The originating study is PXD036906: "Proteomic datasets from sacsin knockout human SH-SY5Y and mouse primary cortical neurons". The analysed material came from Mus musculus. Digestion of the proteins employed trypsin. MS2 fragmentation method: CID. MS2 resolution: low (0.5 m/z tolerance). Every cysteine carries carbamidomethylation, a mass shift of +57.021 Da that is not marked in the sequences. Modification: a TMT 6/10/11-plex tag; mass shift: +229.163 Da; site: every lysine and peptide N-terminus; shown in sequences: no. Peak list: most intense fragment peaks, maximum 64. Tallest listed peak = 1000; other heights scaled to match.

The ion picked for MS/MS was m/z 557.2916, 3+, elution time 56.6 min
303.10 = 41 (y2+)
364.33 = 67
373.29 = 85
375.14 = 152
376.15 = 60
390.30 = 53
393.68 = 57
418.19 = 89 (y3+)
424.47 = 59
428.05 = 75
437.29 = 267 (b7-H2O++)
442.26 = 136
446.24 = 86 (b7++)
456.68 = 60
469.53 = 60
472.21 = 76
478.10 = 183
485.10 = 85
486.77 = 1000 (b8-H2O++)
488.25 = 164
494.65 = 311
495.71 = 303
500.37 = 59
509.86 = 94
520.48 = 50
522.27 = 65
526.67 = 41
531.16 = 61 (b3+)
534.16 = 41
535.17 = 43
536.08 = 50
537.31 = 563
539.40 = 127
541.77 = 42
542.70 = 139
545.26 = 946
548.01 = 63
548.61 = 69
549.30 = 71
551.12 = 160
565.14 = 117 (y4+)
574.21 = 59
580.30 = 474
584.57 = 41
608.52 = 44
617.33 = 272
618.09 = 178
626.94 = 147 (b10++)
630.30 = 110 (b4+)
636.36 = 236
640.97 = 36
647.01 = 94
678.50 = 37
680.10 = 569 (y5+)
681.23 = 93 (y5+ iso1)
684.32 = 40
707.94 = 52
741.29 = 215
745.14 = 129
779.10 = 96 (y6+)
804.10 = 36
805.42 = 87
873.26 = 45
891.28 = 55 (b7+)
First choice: LTSVSSSVDFDQR
ID confidence: good
Alternative assignments: none
Calculated monoisotopic mass: 1668.8522 Da | Precursor mass error: +0.5 ppm | From protein: Mechanosensitive cation channel TMEM63B (Tmem63b, Q3TWI9) | Protein positions: 109-121 | Precursor neutral mass: 1668.853 Da | Residues whose order the peaks leave open: L1-S3, Q12-R13